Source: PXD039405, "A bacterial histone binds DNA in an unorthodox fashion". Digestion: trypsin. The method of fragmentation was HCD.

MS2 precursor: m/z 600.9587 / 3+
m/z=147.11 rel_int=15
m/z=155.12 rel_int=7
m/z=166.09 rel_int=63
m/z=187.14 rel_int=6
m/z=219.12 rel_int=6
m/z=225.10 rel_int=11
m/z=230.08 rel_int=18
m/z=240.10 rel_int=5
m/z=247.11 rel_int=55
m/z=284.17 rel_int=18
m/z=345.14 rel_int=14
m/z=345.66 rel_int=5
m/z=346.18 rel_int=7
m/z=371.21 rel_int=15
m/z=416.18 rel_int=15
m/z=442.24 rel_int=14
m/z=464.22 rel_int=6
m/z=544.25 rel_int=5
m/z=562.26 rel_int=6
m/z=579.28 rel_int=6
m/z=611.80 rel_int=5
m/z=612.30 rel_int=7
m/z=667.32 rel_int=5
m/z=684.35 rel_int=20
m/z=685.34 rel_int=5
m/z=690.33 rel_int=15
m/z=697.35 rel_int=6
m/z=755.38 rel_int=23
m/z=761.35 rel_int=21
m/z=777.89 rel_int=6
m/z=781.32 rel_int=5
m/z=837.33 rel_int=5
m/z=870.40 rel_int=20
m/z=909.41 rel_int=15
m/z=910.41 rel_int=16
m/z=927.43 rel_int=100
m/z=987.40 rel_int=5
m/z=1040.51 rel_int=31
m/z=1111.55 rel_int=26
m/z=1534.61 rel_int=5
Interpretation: VM(+15.99)VSEQALGDANQASHK (99%)
Modifications: oxidation on M2
Theoretical neutral mass: 1799.8472 Da
Share of listed intensity explained: 74%
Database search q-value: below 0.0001
Protein match: Pyruvate dehydrogenase E1 component (ace, Q6MQR6)
Protein positions: 905-921
Taxon: Bdellovibrio bacteriovorus
Measured neutral mass: 1799.854 Da
Residues the ladder does not order: V1-M2, S4-E5, N12-Q13
Interpreted peaks: 147.11 (y1), 219.12 (a2), 225.10 (internal SH), 247.11 (b2), 284.17 (y2), 345.14 (internal SEQ), 346.18 (b3), 371.21 (y3), 442.24 (y4), 464.22 (y9 2+), 544.25 (b5-H2O), 562.26 (b5), 611.80 (y12-NH3 2+), 612.30 (y12-NH3 2+ iso1), 667.32 (y6-NH3), 684.35 (y6), 697.35 (b7-CH4SO), 755.38 (y7), 761.35 (b7), 777.89 (y15 2+), 870.40 (y8), 909.41 (y9-H2O), 910.41 (y9-NH3), 927.43 (y9), 1040.51 (y10), 1111.55 (y11)